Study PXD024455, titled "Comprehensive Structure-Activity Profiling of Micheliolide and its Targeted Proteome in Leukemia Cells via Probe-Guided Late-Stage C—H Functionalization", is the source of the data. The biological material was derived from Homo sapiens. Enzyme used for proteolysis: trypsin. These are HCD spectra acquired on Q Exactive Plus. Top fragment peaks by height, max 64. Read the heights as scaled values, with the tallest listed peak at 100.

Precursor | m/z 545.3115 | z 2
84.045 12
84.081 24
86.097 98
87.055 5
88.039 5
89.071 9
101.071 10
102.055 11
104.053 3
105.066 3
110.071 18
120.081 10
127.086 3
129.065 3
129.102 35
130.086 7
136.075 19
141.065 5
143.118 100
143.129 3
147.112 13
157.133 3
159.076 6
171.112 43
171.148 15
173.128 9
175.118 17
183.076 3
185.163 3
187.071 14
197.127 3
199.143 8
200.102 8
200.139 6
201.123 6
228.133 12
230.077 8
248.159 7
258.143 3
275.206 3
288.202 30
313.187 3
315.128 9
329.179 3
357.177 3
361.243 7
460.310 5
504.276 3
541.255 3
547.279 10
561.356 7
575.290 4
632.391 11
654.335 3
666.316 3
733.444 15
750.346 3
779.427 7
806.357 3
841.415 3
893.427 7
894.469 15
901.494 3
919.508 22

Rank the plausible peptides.
1. GLGETATVLTK (99%)

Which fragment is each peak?
* 84.045 = imm(E-H2O)
* 84.081 = imm(K-NH3)
* 86.097 = imm(L/I)
* 102.055 = imm(E)
* 129.102 = y(1)-H2O
* 130.086 = y(1)-NH3
* 143.118 = a(2)
* 147.112 = y(1)
* 159.076 = internal GE-CO
* 171.112 = b(2)
* 173.128 = internal TV-CO
* 187.071 = internal GE
* 200.139 = a(3)
* 201.123 = internal TV
* 228.133 = b(3)
* 248.159 = y(2)
* 329.179 = a(4)
* 357.177 = b(4)
* 361.243 = y(3)
* 460.310 = y(4)
* 561.356 = y(5)
* 632.391 = y(6)
* 733.444 = y(7)
* 901.494 = y(9)-H2O
* 919.508 = y(9)

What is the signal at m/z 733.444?
At m/z 733.444 the ion is y(7), which denotes the last 7 residues (TATVLTK), charge 1+.